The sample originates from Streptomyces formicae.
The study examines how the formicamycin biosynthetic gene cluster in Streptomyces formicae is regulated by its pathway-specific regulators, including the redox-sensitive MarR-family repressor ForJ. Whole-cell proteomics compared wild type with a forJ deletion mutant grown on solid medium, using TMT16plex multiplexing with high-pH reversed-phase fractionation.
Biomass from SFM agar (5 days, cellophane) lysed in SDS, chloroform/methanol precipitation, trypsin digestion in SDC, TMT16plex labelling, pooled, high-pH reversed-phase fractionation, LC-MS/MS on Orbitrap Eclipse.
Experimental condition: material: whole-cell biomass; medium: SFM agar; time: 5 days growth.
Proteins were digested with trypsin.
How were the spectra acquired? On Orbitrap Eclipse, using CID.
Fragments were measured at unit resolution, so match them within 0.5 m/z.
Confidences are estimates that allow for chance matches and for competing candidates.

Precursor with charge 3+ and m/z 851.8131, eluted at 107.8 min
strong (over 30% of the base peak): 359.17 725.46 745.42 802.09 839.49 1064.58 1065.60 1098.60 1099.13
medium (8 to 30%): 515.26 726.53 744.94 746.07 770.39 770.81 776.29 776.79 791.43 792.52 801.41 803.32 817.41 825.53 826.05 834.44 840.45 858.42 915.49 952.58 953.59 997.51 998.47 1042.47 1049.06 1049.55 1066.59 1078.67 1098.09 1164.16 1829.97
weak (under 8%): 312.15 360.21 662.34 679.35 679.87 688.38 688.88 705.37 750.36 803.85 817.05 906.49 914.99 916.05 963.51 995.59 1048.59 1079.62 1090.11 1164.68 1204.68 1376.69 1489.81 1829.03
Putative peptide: [+304.2071]-PFLEDGTPVDIILNPLGVPSR
Conf.: 0.99
Chemical formula: C111[13C]7H190N26[15N]2O34; Precursor mass error: -0.0 ppm; Explained intensity: 48%; Bond coverage: 12 of 20; From protein: DNA-directed RNA polymerase subunit beta (rpoB, A0A291QE99); Organism: Streptomyces formicae; Neutral mass: 2552.417 Da
Peak assignments: 359.17 y3; 360.21 y3 isotope; 515.26 y5; 662.34 b3; 679.35 b10-H2O^2+; 725.46 y7; 726.53 y7 isotope; 744.94 b11^2+; 791.43 b4; 792.52 b12-H2O^2+; 801.41 b12^2+; 839.49 y8; 840.45 y8 isotope; 858.42 b13^2+; 906.49 b5; 915.49 b14^2+; 952.58 y9; 953.59 y9 isotope; 963.51 b6; 1049.06 b17^2+; 1064.58 b7; 1098.60 b18^2+; 1489.81 y14; 1829.03 b14